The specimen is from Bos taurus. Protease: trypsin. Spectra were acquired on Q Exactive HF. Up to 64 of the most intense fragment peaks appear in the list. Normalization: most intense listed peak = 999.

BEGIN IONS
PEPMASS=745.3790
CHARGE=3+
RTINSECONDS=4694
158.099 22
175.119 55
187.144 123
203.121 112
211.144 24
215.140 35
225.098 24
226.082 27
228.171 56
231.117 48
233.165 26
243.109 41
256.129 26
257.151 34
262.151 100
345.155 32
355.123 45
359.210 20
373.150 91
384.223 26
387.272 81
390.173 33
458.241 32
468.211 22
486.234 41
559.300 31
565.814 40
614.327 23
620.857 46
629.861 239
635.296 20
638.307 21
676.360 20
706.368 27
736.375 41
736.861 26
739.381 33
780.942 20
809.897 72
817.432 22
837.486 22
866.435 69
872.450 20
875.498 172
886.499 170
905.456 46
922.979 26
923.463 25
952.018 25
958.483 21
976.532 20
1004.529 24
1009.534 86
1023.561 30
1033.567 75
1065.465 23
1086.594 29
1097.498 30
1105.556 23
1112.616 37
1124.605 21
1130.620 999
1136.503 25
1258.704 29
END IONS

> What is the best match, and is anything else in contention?
QNFLLFDMTTHPLTNNSIK - 99%

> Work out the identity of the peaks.
886.499 y8
373.150 b3-NH3
809.897 y14^2
866.435 y15^2
736.375 y13^2
243.109 b2
486.234 b4-NH3
390.173 b3
739.381 precursor-H2O^3
1023.561 y9
226.082 b2-NH3
922.979 y16^2
225.098 b2-H2O
1124.605 y10
676.360 y6

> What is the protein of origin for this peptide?
Golgi phosphoprotein 3 (GOLPH3, Q1RMW9), residues 192 to 210.

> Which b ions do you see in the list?
b2 and b3.